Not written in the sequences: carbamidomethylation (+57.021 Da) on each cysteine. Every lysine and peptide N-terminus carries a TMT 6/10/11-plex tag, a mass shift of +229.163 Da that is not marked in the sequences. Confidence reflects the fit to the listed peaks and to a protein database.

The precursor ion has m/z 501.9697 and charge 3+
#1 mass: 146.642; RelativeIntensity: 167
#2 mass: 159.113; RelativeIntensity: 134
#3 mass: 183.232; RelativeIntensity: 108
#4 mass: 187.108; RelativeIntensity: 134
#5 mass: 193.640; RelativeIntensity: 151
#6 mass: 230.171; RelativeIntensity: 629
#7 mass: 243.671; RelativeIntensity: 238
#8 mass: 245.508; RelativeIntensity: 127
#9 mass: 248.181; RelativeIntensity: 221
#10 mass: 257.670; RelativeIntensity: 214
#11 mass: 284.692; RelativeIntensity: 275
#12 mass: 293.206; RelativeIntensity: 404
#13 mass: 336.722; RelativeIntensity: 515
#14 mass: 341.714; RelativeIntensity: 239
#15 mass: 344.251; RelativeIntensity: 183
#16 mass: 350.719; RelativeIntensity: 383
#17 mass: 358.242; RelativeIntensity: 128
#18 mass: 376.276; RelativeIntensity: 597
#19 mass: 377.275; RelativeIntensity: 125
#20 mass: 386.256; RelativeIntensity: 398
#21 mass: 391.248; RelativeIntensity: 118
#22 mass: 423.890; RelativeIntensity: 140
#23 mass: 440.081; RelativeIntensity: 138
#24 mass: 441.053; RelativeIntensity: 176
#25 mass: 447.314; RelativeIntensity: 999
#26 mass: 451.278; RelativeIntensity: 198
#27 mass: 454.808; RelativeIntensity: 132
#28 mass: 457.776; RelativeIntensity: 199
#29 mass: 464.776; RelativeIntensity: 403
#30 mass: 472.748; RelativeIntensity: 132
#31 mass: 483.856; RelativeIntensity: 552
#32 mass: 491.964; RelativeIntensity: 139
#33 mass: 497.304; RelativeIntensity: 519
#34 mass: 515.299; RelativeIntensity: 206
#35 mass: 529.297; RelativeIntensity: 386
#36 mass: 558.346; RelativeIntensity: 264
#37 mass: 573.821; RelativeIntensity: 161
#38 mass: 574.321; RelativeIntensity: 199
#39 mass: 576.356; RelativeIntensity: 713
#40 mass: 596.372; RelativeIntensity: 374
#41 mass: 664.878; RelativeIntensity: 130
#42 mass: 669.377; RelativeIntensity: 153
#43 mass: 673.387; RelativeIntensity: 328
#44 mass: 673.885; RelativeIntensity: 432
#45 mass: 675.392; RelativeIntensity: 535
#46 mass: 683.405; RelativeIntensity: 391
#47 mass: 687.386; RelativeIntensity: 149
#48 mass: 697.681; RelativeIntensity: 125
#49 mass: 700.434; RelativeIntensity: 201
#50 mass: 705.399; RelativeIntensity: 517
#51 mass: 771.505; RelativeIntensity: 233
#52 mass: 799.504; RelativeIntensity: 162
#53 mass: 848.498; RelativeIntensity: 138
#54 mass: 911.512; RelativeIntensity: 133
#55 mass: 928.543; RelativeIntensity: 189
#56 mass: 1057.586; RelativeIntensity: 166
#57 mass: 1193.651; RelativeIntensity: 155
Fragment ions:
mz,ion
376.276,y(1)
447.314,y(2)
576.356,y(3)
705.399,y(4)
193.640,b(1) 2+
257.670,b(2) 2+
700.434,b(4)
350.719,b(4) 2+
799.504,b(5)
928.543,b(6)
464.776,b(6) 2+
1057.586,b(7)
529.297,b(7) 2+
558.346,y(3)-H2O
687.386,y(4)-H2O
497.304,b(2)-NH3
596.372,b(3)-NH3
683.405,b(4)-NH3
341.714,b(4)-H2O 2+
391.248,b(5)-H2O 2+
911.512,b(6)-NH3
771.505,a(5)
159.113,VS-CO internal
187.108,VS internal
230.171,cleaved tag
Peptide: RQVSVEEAK
Confidence in the match: 99%
Formula: C59[13C]8H116N16[15N]2O20; Intensity explained: 54%; Backbone bonds with an ion: 7 of 8; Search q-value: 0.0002; From protein: Ras-related protein Ral-A (Rala, P63321); Residues: 135-143; Protein's organism: Mus musculus; Neutral mass: 1502.887 Da; Order taken from the database: V3-S4

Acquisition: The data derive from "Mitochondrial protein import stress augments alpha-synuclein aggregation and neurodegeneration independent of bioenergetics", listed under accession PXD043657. Source organism: Mus musculus. Sample conditions: material: spinal cord, Triton X-100 insoluble fraction; extract: 0.5% Triton X-100 insoluble fraction. The proteins underwent trypsin digestion. Instrument = Orbitrap Fusion Lumos.